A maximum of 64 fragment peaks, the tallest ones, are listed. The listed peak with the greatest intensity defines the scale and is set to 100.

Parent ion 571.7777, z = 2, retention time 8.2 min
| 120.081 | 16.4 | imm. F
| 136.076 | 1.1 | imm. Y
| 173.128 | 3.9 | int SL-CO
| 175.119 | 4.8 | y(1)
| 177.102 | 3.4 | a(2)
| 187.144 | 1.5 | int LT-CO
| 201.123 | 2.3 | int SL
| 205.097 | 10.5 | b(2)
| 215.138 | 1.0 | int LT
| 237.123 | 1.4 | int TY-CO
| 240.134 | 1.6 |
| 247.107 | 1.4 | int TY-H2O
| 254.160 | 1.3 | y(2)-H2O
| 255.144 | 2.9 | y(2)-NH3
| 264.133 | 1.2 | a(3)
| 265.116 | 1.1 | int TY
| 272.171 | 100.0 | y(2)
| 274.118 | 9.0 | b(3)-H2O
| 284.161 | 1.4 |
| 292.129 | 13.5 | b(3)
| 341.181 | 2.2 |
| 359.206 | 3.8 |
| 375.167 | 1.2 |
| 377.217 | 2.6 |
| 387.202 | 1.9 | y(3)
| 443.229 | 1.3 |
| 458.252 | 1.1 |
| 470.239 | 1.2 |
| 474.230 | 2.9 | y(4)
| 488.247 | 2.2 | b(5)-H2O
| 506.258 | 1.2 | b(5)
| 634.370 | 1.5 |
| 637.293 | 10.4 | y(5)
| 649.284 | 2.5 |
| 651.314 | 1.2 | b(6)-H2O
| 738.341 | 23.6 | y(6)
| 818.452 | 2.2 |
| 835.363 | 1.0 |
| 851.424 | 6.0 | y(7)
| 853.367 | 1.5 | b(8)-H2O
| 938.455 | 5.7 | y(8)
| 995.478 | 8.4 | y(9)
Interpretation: FGSLTYSDPR - 99%
PTMs: none | Formula: C51H75N13O17 | Monoisotopic mass: 1141.5404 Da | Matched intensity: 91% | Cleavages seen: 9 of 9 | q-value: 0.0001 | Measured neutral mass: 1141.541 Da

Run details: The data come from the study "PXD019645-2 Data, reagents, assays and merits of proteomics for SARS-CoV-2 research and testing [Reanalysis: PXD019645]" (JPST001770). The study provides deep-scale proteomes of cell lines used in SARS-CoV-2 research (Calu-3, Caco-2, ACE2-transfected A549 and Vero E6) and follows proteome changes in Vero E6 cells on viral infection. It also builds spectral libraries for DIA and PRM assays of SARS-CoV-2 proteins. The enzyme used for digestion was trypsin. The experiment used Orbitrap Fusion Lumos as its mass spectrometer.